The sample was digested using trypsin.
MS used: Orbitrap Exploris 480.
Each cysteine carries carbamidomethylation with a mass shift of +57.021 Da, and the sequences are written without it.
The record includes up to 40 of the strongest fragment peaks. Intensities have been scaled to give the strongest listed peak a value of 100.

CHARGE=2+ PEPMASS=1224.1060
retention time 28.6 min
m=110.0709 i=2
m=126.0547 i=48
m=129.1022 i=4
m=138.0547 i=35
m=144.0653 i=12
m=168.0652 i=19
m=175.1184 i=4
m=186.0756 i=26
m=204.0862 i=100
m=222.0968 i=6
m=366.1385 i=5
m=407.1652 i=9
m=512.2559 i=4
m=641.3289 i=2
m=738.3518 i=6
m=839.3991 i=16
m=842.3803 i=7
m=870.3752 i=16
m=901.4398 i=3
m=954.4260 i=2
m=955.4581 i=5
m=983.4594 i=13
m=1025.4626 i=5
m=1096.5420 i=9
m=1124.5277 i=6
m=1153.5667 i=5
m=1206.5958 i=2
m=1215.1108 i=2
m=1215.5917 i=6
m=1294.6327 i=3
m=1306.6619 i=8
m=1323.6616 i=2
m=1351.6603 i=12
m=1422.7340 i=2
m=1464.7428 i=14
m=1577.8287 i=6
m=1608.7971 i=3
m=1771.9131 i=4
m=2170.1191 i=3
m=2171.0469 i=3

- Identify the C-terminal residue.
  The residue is arginine (R).

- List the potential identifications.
  #1 DTVTCVGHIIGAVVADTPEHAER (prob. 0.99)

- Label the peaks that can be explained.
  110.0709: immonium H | 175.1184: y1 | 512.2559: y4 | 738.3518: y6 | 839.3991: y7 | 842.3803: a8 | 870.3752: b8 | 954.4260: y8 | 955.4581: a9 | 983.4594: b9 | 1025.4626: y9 | 1096.5420: b10 | 1124.5277: y10 | 1153.5667: b11 | 1206.5958: b12-H2O | 1215.5917: precursor-NH3^2 | 1294.6327: y12 | 1323.6616: b13 | 1351.6603: y13 | 1422.7340: b14 | 1464.7428: y14 | 1577.8287: y15 | 1608.7971: b16 | 1771.9131: y17